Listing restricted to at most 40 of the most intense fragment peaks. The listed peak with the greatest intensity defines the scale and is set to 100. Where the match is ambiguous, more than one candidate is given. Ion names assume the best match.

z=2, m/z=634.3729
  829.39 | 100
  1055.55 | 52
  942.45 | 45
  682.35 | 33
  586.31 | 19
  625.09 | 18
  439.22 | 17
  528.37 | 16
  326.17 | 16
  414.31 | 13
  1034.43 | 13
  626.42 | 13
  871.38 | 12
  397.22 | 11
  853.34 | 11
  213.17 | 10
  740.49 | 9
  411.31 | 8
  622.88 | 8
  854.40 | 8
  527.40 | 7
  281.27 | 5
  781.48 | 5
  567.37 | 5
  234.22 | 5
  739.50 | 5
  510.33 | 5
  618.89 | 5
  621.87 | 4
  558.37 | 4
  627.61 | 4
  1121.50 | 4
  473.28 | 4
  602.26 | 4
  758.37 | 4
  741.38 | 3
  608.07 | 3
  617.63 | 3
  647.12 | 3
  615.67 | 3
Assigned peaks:
b(2)	213.17
y(2)	234.22
b(3)	326.17
y(3)	397.22
a(4)	411.31
b(4)	439.22
y(4)	510.33
y(9)²⁺	528.37
a(5)	558.37
y(5)	567.37
b(5)	586.31
precursor-H2O²⁺	625.09
y(6)	682.35
b(7)-H2O	740.49
b(7)	758.37
y(7)	829.39
b(8)-H2O	853.34
b(8)	871.38
y(8)	942.45
b(9)	1034.43
y(9)	1055.55
b(10)	1121.50
Interpretation: VLLLFN[+0.9840]GIYSK
How sure: very strong
Elemental formula: C62H98N12O16
Calculated monoisotopic mass: 1266.7224 Da
Intensity explained: 81%
Bonds covered: 9 of 10
Neutral mass: 1266.731 Da

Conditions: The study covers Bathymodiolus thermophilus and Bathymodiolus azoricus. Experimental condition: material: gill tissue. Digestion of the proteins employed trypsin. Expect fragment mass errors of up to 0.5 m/z.